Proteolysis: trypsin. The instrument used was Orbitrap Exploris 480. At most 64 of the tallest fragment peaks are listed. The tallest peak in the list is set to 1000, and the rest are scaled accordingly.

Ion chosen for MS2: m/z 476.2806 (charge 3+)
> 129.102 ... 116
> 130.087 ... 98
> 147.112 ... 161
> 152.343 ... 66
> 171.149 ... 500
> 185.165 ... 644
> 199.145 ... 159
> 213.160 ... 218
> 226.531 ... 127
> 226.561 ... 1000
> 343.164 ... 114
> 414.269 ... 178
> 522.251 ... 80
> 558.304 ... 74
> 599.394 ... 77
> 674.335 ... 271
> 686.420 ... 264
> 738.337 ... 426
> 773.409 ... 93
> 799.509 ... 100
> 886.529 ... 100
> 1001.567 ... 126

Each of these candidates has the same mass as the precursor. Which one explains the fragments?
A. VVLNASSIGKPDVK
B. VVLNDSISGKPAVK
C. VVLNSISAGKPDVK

B, namely VVLNDSISGKPAVK. The matched b and y ions number 4 for A, 9 for B and 4 for C.

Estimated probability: 99%
Peak labels: {"y(1)-H2O": 129.102, "y(1)-NH3": 130.087, "y(1)": 147.112, "a(2)": 171.149, "b(2)": 199.145, "int(LND)": 343.164, "y(4)": 414.269, "y(11) 2+": 558.304, "y(6)": 599.394, "y(7)": 686.420, "y(8)": 799.509, "y(9)": 886.529, "y(10)": 1001.567}